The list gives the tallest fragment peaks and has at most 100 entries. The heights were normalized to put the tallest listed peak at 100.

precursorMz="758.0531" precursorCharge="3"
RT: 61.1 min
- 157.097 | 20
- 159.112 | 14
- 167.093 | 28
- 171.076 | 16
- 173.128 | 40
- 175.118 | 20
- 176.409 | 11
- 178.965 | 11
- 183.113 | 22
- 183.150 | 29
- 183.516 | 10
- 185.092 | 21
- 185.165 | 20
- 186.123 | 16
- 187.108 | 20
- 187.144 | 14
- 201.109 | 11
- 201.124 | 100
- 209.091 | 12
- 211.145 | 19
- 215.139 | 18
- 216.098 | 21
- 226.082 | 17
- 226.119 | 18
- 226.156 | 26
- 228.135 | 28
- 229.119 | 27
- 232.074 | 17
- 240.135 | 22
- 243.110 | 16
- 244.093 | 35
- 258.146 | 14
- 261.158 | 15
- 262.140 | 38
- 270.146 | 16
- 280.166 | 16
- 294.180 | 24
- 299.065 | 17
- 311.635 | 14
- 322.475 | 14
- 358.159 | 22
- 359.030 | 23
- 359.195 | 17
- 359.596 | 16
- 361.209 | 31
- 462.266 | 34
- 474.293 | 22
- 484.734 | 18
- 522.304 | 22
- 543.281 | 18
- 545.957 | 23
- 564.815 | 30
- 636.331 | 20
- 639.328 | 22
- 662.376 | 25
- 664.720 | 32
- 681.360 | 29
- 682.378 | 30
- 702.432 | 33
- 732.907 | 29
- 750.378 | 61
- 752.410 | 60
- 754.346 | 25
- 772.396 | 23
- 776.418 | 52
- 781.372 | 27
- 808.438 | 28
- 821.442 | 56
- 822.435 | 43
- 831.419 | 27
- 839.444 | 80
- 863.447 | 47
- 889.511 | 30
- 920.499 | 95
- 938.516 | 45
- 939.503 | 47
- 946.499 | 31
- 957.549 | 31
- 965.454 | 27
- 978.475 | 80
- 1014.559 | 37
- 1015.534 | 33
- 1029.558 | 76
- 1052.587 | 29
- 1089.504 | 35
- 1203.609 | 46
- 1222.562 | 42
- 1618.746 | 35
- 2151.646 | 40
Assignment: LPH(+57.02)YLASVLNEDSNTSLVDK 70% or something else 30%
Measured neutral mass: 2271.137 Da
Peaks accounted for:
ion	m/z
a2+	183.15
b2+	211.15
internal ASV-H2O	240.14
internal ASV	258.15
y2+	262.14
y3+	361.21
y4+	474.29
b11-NH3++	639.33
y6+	662.38
b6+	752.41
y7+	776.42
b7-H2O+	821.44
b7+	839.44
y8+	863.45
b8-H2O+	920.50
b8+	938.52
y9+	978.48
y10-H2O+	1089.50

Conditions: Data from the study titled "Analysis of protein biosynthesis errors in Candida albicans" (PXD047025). The sample is from Candida albicans. Recorded for this sample: strain: T0; genotype: wild type; material: cells; medium: YPD; time: exponential phase (OD 1.0-1.5). The sample was digested using trypsin. Instrument of acquisition: Q Exactive.